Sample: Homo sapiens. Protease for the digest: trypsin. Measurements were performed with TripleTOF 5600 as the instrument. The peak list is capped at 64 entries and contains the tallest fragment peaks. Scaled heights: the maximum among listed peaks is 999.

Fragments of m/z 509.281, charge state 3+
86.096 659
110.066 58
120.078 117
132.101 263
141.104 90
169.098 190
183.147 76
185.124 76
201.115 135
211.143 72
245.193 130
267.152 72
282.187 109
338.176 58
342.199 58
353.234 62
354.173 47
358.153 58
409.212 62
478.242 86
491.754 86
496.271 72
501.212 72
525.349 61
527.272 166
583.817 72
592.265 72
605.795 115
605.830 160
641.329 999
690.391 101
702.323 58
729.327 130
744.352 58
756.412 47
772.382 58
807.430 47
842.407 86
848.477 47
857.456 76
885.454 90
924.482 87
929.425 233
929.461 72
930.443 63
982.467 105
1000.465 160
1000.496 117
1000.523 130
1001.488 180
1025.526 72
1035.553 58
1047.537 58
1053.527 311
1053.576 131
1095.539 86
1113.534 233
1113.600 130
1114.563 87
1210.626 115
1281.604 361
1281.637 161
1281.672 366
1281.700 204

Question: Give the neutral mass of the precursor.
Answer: 1524.821 Da, obtained as 3 × (m/z − 1.00728).

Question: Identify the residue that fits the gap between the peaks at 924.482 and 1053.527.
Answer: The two peaks differ by 129.045; this matches glutamate (E), residue mass 129.043.

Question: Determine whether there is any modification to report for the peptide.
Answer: No, none.

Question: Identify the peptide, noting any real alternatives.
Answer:
* APIASIHSFELDLL 99%

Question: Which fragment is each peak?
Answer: imm(L/I) at 86.10; imm(F) at 120.08; y(1) at 132.10; a(2) at 141.10; b(2) at 169.10; y(3)-H2O at 342.20; y(8)-H2O 2+ at 478.24; int HSFE at 501.21; b(10) 2+ at 527.27; b(11) 2+ at 583.82; b(12) 2+ at 641.33; b(7) at 690.39; b(9) at 924.48; b(10) at 1053.53; b(12) at 1281.64

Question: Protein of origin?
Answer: Protein AF1q (MLLT11, Q13015), residues 77 to 90.

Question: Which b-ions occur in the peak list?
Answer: b2, b7, b9, b10, b11 and b12.

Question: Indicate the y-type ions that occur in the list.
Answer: y1.

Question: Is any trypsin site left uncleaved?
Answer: Count: 0.